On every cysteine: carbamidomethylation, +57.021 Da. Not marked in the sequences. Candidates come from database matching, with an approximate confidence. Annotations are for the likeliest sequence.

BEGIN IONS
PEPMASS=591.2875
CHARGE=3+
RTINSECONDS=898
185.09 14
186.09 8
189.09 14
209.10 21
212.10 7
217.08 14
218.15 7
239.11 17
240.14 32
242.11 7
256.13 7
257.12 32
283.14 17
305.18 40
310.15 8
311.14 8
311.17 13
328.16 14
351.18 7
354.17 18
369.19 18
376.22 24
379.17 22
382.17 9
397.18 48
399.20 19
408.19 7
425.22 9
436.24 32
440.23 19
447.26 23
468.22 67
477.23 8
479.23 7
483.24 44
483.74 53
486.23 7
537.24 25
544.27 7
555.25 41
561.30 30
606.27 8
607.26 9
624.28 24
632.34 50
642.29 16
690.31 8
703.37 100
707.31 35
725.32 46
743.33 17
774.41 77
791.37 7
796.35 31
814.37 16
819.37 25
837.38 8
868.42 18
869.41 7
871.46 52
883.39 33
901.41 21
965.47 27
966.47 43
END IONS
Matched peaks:
y2: 218.15
y3: 305.18
y4: 376.22
y5: 447.26
y6: 561.30
y7: 632.34
y8: 703.37
y9: 774.41
y10: 871.46
y10 2+: 436.24
b4: 397.18
b5: 468.22
b6: 555.25
b7: 642.29
b8: 743.33
b9: 814.37
b10: 901.41
y6-NH3: 544.27
b3-H2O: 242.11
b4-H2O: 379.17
b6-H2O: 537.24
b7-H2O: 624.28
b8-H2O: 725.32
b9-H2O: 796.35
b10-H2O: 883.39
b16-NH3 2+: 690.31
a4: 369.19
a5: 440.23
int(SP): 185.09
int(AN): 186.09
int(ST): 189.09
int(HA): 209.10
int(TH): 239.11
int(PAA): 240.14
int(ASP): 256.13
int(AAN): 257.12
int(ATH): 310.15
int(PAAA): 311.17
int(AAAN): 328.16
int(PAAAN): 425.22
Interpretation: SATHASSTASPAAANAASAK
How sure: fairly high
Modified residues: none; Precursor error: -5.1 ppm; Backbone bonds with an ion: 15 of 19; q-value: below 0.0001; From protein: Dynein regulatory complex protein 9 (LMXM_36_4150, E9ATJ9)

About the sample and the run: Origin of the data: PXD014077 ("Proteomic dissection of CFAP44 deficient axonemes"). The sample was taken from Leishmania mexicana MHOM/GT/2001/U1103. Experimental condition: strain: MHOM/GT/2001/U1103 Cas9 T7; material: flagellar skeletons (axonemes) of promastigotes; genotype: parental (Cas9 T7); extract: detergent- and salt-insoluble flagellar skeleton fraction. The proteins underwent trypsin digestion. Spectra were acquired by HCD fragmentation; the instrument was Q Exactive.